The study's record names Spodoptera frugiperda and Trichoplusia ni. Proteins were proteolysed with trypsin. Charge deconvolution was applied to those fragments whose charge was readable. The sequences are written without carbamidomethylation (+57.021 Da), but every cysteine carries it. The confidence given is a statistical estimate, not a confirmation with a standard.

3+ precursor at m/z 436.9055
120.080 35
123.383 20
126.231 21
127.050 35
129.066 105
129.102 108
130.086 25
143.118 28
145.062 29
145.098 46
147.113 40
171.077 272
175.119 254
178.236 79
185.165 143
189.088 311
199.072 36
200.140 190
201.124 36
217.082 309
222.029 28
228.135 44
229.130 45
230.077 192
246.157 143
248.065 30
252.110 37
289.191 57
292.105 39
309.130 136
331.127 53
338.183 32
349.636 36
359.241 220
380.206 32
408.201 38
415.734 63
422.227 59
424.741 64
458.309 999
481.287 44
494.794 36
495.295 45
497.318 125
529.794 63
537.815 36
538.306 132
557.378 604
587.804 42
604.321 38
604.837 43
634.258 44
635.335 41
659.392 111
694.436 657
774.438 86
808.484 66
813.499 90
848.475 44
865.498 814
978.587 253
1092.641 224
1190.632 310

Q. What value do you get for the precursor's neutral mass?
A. The neutral mass is 1307.695 Da, from (m/z − 1.00728) × 3.

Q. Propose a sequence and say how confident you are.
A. TN[+0.9840]NLGNHVVIAR, 95%

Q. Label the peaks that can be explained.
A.
175.119: y(1)
189.088: a(2)
199.072: b(2)-18
200.140: int NL-28
217.082: b(2)
228.135: int NL
229.130: y(2)-17
230.077: int N[+0.9840]N
246.157: y(2)
252.110: int NH
309.130: int GNH
331.127: b(3)
359.241: y(3)
408.201: int GNHV
424.741: y(8)-17^2
458.309: y(4)
481.287: y(9)-17^2
538.306: y(10)-17^2
557.378: y(5)
694.436: y(6)
808.484: y(7)
848.475: y(8)-17
865.498: y(8)
978.587: y(9)
1092.641: y(10)
1190.632: y(11)-17

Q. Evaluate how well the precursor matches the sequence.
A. Referenced to the computed m/z of 436.9055, the error is +0.1 ppm.

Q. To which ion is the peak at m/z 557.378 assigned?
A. m/z: 557.378 | Ion: y(5) | Description: the last 5 residues (VVIAR), charge 1+